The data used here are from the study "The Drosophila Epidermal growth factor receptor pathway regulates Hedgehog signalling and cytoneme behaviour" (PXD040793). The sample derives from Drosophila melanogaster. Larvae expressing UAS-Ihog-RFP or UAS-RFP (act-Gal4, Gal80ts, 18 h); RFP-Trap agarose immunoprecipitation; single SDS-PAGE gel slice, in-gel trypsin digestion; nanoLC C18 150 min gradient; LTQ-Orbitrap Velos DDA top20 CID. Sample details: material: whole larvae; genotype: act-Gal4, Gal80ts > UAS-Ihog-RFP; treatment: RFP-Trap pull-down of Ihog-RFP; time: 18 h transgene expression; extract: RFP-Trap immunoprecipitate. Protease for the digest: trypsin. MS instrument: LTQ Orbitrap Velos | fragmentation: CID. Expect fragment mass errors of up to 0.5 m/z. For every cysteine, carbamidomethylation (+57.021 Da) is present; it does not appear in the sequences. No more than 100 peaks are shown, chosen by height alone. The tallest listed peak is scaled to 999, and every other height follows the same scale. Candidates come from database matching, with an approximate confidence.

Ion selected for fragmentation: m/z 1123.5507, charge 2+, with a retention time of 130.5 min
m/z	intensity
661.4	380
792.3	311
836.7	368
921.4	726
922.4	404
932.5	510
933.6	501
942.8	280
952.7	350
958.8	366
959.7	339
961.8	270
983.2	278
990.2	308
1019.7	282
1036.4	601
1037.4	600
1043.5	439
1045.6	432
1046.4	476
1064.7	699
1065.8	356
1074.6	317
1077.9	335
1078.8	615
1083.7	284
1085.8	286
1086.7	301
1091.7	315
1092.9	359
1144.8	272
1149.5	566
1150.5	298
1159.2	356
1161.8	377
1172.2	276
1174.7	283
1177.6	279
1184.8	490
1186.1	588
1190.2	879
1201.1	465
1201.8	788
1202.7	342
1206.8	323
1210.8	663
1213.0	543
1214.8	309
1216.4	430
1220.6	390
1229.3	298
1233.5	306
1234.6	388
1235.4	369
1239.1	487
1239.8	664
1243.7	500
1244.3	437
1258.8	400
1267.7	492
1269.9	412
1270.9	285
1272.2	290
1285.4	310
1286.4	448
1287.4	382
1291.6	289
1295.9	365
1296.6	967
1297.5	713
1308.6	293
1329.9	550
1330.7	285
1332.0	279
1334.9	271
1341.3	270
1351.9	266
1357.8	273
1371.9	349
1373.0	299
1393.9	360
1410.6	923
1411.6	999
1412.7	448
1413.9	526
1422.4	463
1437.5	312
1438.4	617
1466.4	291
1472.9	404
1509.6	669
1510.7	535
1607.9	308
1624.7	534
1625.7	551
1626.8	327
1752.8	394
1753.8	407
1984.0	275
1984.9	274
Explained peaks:
| m/z | ion |
|---|---|
| 661.4 | y5+ |
| 792.3 | y6+ +M |
| 921.4 | y7+ +E |
| 1036.4 | y8+ +D |
| 1149.5 | y9+ +L |
| 1296.6 | y10+ +F |
| 1410.6 | y11+ +N |
| 1509.6 | y12+ +V |
| 1624.7 | y13+ +D |
| 1752.8 | y14+ +Q |
| 990.2 | y16++ +LL |
| 836.7 | b8+ |
| 1210.8 | b11+ +NFL |
| 922.4 | y7+ M+1 |
| 1150.5 | y9+ M+1 |
| 1297.5 | y10+ M+1 |
| 1411.6 | y11+ M+1 |
| 1510.7 | y12+ M+1 |
| 1625.7 | y13+ M+1 |
| 1753.8 | y14+ M+1 |
What it could be:
1. GPILLQDVNFLDEMSHFDR: confident, 99%
PTMs: none
Formula: C100H152N26O31S
Calculated monoisotopic mass: 2245.0838 Da
Precursor mass error: +1.4 ppm
Share of listed intensity explained: 27%
Bonds covered: 11 of 18
Observed mass: 2245.087 Da
Order not shown by the fragments: G1-I3, S15-R19